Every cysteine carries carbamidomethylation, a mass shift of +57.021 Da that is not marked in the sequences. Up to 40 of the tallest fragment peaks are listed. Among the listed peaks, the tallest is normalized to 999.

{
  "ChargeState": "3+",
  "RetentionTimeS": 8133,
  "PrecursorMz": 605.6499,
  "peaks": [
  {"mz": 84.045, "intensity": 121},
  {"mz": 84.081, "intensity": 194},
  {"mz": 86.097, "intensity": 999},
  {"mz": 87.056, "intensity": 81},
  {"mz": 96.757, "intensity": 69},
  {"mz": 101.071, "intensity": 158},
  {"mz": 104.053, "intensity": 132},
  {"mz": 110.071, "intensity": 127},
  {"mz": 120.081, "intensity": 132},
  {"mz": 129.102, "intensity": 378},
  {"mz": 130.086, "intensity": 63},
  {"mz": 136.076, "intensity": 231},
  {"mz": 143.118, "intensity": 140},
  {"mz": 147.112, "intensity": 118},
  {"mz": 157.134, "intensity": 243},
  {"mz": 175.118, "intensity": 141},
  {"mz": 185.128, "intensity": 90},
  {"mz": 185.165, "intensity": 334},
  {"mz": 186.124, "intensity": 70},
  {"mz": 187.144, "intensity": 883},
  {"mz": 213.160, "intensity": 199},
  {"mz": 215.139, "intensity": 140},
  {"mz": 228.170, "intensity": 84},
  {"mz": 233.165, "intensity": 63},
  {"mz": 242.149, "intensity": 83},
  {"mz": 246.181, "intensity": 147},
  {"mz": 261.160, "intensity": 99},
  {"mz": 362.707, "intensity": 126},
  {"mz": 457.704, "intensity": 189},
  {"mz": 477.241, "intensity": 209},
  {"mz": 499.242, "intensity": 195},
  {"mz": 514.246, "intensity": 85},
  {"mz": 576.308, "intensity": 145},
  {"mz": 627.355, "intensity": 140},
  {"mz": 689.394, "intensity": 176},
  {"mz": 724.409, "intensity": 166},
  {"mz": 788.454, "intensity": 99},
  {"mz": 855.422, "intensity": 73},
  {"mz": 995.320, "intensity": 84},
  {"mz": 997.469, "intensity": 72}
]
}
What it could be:
1. MDKSSIHDIVLVGGSTR - 0.90
PTMs: none | Formula: C76H131N23O26S | Backbone bonds with an ion: 6 of 16 | Order not fixed by the main ion series: M1-D8, G13-T16
What each peak is: 84.081 -> immonium K-17, 86.097 -> immonium L/I, 104.053 -> immonium M, 110.071 -> immonium H, 175.118 -> y1, 457.704 -> b8^2, 477.241 -> y5, 514.246 -> b9^2, 576.308 -> y6, 689.394 -> y7, 788.454 -> y8

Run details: Biological source: Trichoplax sp. H2. The sample: material: whole animals. Proteolysis: trypsin. The measurements used Q Exactive as the mass spectrometer and HCD for fragmentation.